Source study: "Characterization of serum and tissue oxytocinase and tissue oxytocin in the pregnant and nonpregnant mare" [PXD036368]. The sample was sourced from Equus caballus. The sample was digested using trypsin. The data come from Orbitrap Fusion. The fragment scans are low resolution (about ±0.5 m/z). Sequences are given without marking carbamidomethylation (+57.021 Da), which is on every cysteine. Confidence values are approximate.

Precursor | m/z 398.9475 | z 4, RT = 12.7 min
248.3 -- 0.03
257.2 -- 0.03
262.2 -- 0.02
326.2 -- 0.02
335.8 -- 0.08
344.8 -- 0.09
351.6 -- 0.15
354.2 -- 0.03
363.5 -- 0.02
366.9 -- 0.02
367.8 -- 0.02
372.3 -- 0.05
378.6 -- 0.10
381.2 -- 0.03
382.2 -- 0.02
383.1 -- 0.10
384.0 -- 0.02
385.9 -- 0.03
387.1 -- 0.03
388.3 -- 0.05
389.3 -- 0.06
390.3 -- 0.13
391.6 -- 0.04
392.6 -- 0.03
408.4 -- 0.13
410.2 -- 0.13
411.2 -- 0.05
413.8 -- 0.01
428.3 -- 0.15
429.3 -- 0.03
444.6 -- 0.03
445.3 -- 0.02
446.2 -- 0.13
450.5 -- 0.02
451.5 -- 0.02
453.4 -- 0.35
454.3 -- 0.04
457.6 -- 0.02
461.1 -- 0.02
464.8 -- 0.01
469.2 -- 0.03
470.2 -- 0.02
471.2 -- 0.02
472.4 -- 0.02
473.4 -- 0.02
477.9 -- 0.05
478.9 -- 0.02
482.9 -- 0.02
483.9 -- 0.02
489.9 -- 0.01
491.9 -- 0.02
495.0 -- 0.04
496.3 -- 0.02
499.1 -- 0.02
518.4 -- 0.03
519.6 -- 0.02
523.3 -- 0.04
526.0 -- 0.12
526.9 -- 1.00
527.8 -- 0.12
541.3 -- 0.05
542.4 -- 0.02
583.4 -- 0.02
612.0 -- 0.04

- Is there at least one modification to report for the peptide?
  Yes - oxidation on M6.

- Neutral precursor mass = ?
  1591.761 Da; that is (m/z − 1.00728) times 4.

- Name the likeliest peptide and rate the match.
  QEIGIM(ox)NCLHHPK
P(correct): 0.99

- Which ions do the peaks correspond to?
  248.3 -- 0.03 [n/a]
257.2 -- 0.03 [n/a]
262.2 -- 0.02 [n/a]
326.2 -- 0.02 [n/a]
335.8 -- 0.08 [n/a]
344.8 -- 0.09 [b6(2+)]
351.6 -- 0.15 [y8(3+)]
354.2 -- 0.03 [n/a]
363.5 -- 0.02 [n/a]
366.9 -- 0.02 [n/a]
367.8 -- 0.02 [n/a]
372.3 -- 0.05 [n/a]
378.6 -- 0.10 [n/a]
381.2 -- 0.03 [y3]
382.2 -- 0.02 [n/a]
383.1 -- 0.10 [n/a]
384.0 -- 0.02 [n/a]
385.9 -- 0.03 [n/a]
387.1 -- 0.03 [n/a]
388.3 -- 0.05 [n/a]
389.3 -- 0.06 [n/a]
390.3 -- 0.13 [n/a]
391.6 -- 0.04 [n/a]
392.6 -- 0.03 [n/a]
408.4 -- 0.13 [y10(3+)]
410.2 -- 0.13 [b4-H2O]
411.2 -- 0.05 [n/a]
413.8 -- 0.01 [n/a]
428.3 -- 0.15 [b4]
429.3 -- 0.03 [b4 isotope]
444.6 -- 0.03 [n/a]
445.3 -- 0.02 [n/a]
446.2 -- 0.13 [y11(3+)]
450.5 -- 0.02 [n/a]
451.5 -- 0.02 [n/a]
453.4 -- 0.35 [y7(2+)]
454.3 -- 0.04 [n/a]
457.6 -- 0.02 [n/a]
461.1 -- 0.02 [n/a]
464.8 -- 0.01 [n/a]
469.2 -- 0.03 [n/a]
470.2 -- 0.02 [n/a]
471.2 -- 0.02 [n/a]
472.4 -- 0.02 [n/a]
473.4 -- 0.02 [n/a]
477.9 -- 0.05 [n/a]
478.9 -- 0.02 [n/a]
482.9 -- 0.02 [n/a]
483.9 -- 0.02 [n/a]
489.9 -- 0.01 [n/a]
491.9 -- 0.02 [n/a]
495.0 -- 0.04 [n/a]
496.3 -- 0.02 [n/a]
499.1 -- 0.02 [n/a]
518.4 -- 0.03 [n/a]
519.6 -- 0.02 [n/a]
523.3 -- 0.04 [n/a]
526.0 -- 0.12 [n/a]
526.9 -- 1.00 [y8(2+)]
527.8 -- 0.12 [n/a]
541.3 -- 0.05 [b5]
542.4 -- 0.02 [b5 isotope]
583.4 -- 0.02 [n/a]
612.0 -- 0.04 [n/a]

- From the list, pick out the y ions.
  y3, y7, y8, y10 and y11.